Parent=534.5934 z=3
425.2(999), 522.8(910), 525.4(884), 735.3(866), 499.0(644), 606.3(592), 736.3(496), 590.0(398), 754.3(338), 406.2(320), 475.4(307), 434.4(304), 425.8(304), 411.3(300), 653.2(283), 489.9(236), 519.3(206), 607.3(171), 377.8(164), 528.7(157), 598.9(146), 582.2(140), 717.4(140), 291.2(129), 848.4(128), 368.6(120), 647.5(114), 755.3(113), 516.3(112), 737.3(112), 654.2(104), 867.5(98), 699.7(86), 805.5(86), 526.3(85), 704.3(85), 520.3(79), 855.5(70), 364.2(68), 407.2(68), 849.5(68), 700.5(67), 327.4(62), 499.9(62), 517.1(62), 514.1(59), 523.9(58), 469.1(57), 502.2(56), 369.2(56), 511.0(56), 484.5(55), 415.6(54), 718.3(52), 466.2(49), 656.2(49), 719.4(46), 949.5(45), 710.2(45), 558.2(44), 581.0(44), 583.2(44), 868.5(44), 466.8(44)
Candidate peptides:
- HSDELATLESLDSGK (moderate, 80%)
- HSDEIATLESLDSGK (very low, 20%)
Precursor neutral mass: 1600.758 Da
Interpreted peaks under the best match: 291.2 (y(3)), 368.6 (y(7)++ or b(7)-H2O++), 377.8 (b(7)++), 406.2 (y(4)), 407.2 (y(4) 13C), 425.2 (y(8)++ or b(8)-H2O++), 434.4 (b(8)++), 469.1 (b(4)), 475.4 (y(9)++), 489.9 (b(9)-H2O++), 499.0 (b(9)++), 511.0 (y(10)++), 519.3 (y(5)), 520.3 (y(5) 13C), 528.7 (p-H2O+++), 582.2 (b(5)), 583.2 (b(5) 13C), 590.0 (b(11)-H2O++), 598.9 (b(11)++), 606.3 (y(6)), 607.3 (y(6) 13C), 647.5 (b(12)-H2O++), 653.2 (b(6)), 654.2 (b(6) 13C), 656.2 (b(12)++), 699.7 (b(13)++), 717.4 (y(7)-H2O), 735.3 (y(7)), 736.3 (y(7) 13C), 754.3 (b(7)), 755.3 (b(7) 13C), 848.4 (y(8)), 849.5 (y(8) 13C), 867.5 (b(8)), 868.5 (b(8) 13C), 949.5 (y(9))

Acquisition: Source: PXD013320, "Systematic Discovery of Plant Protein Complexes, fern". Species: Ceratopteris richardii. Sample conditions: run type: fraction series; material: frond extract; extract: native extract, size exclusion chromatography. The protein sample was treated with trypsin for digestion. The mass spectrometer was Orbitrap Fusion. Fragment m/z values are accurate only to about 0.5.